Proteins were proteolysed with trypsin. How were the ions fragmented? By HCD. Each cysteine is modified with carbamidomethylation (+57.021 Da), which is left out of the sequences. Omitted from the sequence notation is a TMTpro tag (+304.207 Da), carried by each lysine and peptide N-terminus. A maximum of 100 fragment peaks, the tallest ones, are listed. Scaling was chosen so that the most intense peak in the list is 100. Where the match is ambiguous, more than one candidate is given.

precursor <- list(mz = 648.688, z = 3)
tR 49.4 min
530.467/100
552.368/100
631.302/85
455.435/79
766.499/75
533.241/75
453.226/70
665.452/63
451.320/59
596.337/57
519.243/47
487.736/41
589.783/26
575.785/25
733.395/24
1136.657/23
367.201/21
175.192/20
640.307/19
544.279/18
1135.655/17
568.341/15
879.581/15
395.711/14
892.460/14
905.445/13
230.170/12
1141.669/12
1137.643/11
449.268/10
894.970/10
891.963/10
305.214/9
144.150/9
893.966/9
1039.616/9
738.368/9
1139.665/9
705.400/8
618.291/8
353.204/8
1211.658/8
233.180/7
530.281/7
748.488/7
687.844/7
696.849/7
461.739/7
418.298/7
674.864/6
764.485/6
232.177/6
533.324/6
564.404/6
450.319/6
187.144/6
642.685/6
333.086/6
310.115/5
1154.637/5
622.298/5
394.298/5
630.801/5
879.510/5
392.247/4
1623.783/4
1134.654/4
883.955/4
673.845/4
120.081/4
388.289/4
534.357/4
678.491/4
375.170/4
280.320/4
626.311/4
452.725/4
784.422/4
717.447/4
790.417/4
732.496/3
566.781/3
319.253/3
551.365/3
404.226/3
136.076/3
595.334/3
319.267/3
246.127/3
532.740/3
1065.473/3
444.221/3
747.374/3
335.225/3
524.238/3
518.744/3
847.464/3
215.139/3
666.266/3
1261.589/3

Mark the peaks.
ion	m/z
Imm-F	120.081
internal-LT-CO	187.144
internal-LT	215.139
tag ion	305.214
internal-HGD	310.115
internal-GDC	333.086
b4 2+	367.201
internal-CLT	375.170
b1	392.247
b5 2+	395.711
b6-H2O 2+	444.221
b2	449.268
y1	451.320
b6 2+	453.226
b7-H2O 2+	524.238
b7 2+	533.241
y2-H2O	534.357
y2	552.368
a3	568.341
b8 2+	589.783
b3	596.337
b9-H2O 2+	631.302
b9 2+	640.307
parent-H2O 3+	642.685
y3	665.452
y9 2+	674.864
b10-H2O 2+	687.844
b10 2+	696.849
a4	705.400
b4	733.395
b11-H2O 2+	738.368
b11 2+	747.374
y4-H2O	748.488
y4	766.499
b5	790.417
y5	879.581
b6	905.445
y6	1039.616
b7	1065.473
y7	1154.637
y8	1211.658
b9-H2O	1261.589

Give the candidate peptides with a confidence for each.
  SGFHGDCLTLTK (prob. 0.99)

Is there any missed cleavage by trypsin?
No site was missed.

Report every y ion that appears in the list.
y1, y2, y3, y4, y5, y6, y7, y8 and y9.